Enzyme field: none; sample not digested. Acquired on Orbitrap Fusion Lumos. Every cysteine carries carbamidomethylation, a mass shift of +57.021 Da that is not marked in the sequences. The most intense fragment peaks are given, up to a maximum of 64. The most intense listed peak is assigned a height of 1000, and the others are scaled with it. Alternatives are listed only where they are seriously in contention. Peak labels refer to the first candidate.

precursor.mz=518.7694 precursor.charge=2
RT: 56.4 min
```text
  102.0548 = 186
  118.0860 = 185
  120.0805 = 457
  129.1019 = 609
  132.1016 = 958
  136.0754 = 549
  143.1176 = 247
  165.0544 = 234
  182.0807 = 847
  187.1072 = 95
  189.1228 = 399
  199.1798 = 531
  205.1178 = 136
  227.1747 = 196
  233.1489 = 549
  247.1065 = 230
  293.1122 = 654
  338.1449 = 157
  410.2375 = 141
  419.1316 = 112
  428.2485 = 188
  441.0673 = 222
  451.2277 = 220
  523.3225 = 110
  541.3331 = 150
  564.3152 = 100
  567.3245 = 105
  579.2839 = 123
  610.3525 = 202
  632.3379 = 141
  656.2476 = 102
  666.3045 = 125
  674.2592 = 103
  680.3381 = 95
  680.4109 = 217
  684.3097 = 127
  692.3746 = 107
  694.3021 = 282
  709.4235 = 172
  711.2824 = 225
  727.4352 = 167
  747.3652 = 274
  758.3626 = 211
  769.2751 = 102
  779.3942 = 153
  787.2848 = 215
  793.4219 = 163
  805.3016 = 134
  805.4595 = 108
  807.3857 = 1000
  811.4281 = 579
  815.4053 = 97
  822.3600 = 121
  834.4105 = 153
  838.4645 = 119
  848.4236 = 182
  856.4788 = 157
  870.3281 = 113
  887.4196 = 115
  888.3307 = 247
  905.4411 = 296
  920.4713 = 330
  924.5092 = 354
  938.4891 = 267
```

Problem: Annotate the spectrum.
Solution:
102.0548	Imm-E
120.0805	Imm-F
132.1016	y1
189.1228	y2
632.3379	b5
747.3652	b6
887.4196	b8-H2O
905.4411	b8

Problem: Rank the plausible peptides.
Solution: KLFENDTGL [0.95]

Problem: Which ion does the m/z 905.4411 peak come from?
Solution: The signal at m/z 905.4411 is annotated b8: the first 8 residues (KLFENDTG), charge 1+.

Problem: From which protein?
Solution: Zinc finger MYND domain-containing protein 12 (ZMYND12, Q9H0C1, Homo sapiens), residues 268 to 276.